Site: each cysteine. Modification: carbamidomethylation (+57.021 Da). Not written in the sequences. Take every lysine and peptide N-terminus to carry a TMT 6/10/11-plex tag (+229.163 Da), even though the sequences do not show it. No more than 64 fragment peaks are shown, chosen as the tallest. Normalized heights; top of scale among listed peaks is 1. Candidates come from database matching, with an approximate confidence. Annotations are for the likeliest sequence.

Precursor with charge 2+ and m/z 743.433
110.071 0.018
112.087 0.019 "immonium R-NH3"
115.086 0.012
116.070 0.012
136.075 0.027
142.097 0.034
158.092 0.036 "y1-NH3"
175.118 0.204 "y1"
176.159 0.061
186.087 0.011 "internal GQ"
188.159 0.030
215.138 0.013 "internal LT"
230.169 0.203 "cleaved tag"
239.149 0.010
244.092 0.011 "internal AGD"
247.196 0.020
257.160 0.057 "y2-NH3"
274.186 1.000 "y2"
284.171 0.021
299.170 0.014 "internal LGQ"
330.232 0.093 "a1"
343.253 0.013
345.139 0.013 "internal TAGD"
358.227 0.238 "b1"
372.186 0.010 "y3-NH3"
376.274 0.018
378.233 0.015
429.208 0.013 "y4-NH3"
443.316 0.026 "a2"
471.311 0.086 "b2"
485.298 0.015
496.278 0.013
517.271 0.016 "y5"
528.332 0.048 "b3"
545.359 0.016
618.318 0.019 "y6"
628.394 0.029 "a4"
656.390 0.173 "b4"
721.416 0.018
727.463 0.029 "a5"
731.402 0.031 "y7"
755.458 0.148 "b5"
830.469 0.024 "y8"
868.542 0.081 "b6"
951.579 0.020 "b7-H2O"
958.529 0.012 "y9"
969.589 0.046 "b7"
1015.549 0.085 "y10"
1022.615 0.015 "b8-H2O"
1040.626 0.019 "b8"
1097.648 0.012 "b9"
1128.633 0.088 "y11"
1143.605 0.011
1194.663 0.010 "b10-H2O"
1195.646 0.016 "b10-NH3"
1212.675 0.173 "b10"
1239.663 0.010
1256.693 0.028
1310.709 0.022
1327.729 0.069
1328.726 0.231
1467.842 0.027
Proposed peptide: QLGQVLTAGDVR - confident
Modified residues: only the fixed ones
Monoisotopic mass: 1484.8514 Da
Explained intensity: 81%
Bonds covered: 11 of 11
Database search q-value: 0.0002
From protein: Malate dehydrogenase (NEMVEDRAFT_v1g202059, A7RTU3)
Location: 59-70
Observed mass: 1484.851 Da
Stretches of unproven order: none

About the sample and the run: This one is from Nematostella vectensis. Recorded for this sample: material: decellularized mesoglea (extracellular matrix). Enzyme used for proteolysis: trypsin. Instrument for these spectra: Q Exactive.